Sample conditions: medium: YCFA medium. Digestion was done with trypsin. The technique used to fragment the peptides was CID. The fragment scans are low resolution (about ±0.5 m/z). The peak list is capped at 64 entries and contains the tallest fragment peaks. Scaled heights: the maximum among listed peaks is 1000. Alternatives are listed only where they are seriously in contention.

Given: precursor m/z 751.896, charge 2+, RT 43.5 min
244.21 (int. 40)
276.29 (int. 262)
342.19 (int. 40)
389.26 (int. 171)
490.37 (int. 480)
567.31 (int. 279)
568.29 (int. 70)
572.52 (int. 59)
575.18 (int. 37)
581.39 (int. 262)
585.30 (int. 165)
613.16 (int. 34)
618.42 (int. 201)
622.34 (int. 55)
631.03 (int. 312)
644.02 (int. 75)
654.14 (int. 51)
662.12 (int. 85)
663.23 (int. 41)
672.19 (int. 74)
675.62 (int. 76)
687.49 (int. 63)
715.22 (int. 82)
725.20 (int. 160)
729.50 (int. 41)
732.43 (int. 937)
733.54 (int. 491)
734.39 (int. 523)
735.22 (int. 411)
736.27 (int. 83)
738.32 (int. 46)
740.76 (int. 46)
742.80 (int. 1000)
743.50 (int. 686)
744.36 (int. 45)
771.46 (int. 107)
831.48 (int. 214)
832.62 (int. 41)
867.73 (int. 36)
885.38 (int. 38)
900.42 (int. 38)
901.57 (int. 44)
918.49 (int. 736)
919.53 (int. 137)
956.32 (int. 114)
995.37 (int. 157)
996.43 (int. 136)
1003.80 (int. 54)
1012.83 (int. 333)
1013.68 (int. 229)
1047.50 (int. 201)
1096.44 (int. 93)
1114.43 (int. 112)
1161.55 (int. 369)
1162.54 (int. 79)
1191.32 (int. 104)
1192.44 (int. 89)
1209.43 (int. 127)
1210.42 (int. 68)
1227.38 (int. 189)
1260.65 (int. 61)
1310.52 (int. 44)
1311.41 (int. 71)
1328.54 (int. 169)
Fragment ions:
- y2 +TR, 276.29
- y3 +L, 389.26
- y4 +T, 490.37
- y5 +Q, 618.42
- y6 +N, 732.43
- y7 +V, 831.48
- y8 +S, 918.49
- y9 +E, 1047.50
- y10 +N, 1161.55
- y10^2+, 581.39
- y11 +V, 1260.65
- y11^2+, 631.03
- y12^2+ +L, 687.49
- b3 +ELV, 342.19
- b5 +NE, 585.30
- b6 +S, 672.19
- b7 +V, 771.46
- b8 +N, 885.38
- b10 +QT, 1114.43
- b11 +L, 1227.38
- b12 +T, 1328.54
- y8-H2O, 900.42
- y8-NH3, 901.57
- b5-H2O, 567.31
- b9-H2O, 995.37
- b10-H2O, 1096.44
- b11-H2O, 1209.43
- b12-H2O, 1310.52
- precursor-H2O^2+, 742.80
- y6 M+1, 733.54
- y7 M+1, 832.62
- y8 M+1, 919.53
- y10 M+1, 1162.54
- b11-H2O M+1, 1210.42
Possible identities:
* ELVNESVNQTLTR (99%)
Modified residues: none; Chemical formula: C62H107N19O24; Intensity explained: 67%; Backbone bonds with an ion: 12 of 12; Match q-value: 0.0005; Order taken from the database: none